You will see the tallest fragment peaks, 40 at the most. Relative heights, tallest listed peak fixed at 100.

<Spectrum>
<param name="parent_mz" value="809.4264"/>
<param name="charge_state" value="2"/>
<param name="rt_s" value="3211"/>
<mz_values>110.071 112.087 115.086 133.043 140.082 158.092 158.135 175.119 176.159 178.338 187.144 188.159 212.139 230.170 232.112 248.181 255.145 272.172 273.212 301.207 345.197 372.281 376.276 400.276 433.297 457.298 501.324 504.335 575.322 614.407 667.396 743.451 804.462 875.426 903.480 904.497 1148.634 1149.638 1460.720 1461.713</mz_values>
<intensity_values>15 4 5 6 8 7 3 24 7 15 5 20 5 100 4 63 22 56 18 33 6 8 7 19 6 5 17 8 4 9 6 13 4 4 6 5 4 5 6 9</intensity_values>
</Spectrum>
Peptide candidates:
1) (+229.16)-AVTLEC(+57.02)VSAGEPR 99%
PTMs: a TMT 6/10/11-plex tag on the N-terminus and carbamidomethylation on C6
Theoretical neutral mass: 1616.8395 Da
Error: -0.8 ppm
Share of listed intensity explained: 60%
Cleavages seen: 8 of 12
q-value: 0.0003
From protein: Basement membrane-specific heparan sulfate proteoglycan core protein (HSPG2, P98160)
Residues: 3129-3141
Protein's organism: Homo sapiens
Neutral mass: 1616.838 Da
Residues the ladder does not order: V7-E11
Marked peaks: 175.119 [y1] | 272.172 [y2] | 301.207 [b1] | 400.276 [b2] | 501.324 [b3] | 614.407 [b4] | 743.451 [b5] | 903.480 [b6] | 158.092 [y1-NH3] | 255.145 [y2-NH3] | 273.212 [a1] | 372.281 [a2] | 112.087 [imm(R-NH3)] | 133.043 [imm(C(cam))] | 230.170 [cleaved tag]

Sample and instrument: Sampled organism(s): Homo sapiens. Sample conditions: material: lower extremity artery. The proteins had been digested by trypsin. Note that the data were acquired on TripleTOF 5600 with HCD fragmentation.